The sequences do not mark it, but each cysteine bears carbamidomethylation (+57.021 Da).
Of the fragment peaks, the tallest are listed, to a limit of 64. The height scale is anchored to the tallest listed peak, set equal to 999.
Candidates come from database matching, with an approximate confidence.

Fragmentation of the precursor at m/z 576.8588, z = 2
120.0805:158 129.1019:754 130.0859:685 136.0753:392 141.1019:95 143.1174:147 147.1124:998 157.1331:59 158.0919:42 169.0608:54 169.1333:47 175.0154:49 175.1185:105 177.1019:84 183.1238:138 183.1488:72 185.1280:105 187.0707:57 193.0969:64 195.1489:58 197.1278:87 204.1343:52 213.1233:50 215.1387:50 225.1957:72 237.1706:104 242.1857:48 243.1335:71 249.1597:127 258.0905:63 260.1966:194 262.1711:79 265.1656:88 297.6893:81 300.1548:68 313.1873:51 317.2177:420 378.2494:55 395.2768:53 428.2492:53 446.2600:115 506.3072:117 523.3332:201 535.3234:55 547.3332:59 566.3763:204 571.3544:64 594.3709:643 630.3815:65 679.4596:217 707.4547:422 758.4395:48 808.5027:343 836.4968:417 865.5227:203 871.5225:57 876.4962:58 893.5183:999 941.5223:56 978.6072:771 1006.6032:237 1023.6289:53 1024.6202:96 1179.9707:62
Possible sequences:
- (+26.02)-RVLQALEGLK (0.90)
Calculated monoisotopic mass: 1151.7026 Da | Mass error: +0.4 ppm | Share of listed intensity explained: 79% | Bonds covered: 9 of 9 | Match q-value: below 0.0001 | Taxon: Homo sapiens | Neutral mass: 1151.703 Da | Residues whose order the peaks leave open: none
What each peak is: [(147.1124, "y1"), (260.1966, "y2"), (317.2177, "y3"), (446.2600, "y4"), (630.3815, "y6"), (758.4395, "y7"), (871.5225, "y8"), (183.1238, "b1"), (395.2768, "b3"), (523.3332, "b4"), (594.3709, "b5"), (297.6893, "b5++"), (707.4547, "b6"), (836.4968, "b7"), (893.5183, "b8"), (1006.6032, "b9"), (129.1019, "y1-H2O"), (130.0859, "y1-NH3"), (242.1857, "y2-H2O"), (428.2492, "y4-H2O"), (265.1656, "b2-NH3"), (378.2494, "b3-NH3"), (506.3072, "b4-NH3"), (876.4962, "b8-NH3"), (566.3763, "a5"), (679.4596, "a6"), (808.5027, "a7"), (865.5227, "a8"), (978.6072, "a9"), (157.1331, "internal-AL-CO"), (169.0608, "internal-EG-H2O"), (185.1280, "internal-AL"), (187.0707, "internal-EG"), (215.1387, "internal-LE-CO"), (243.1335, "internal-LE"), (300.1548, "internal-LEG"), (313.1873, "internal-LQA")]

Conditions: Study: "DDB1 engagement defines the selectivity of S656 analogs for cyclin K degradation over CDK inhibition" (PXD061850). Sample species: Homo sapiens. The enzyme used for digestion was trypsin. The fragmentation method was HCD, and the measurements were made on Q Exactive HF.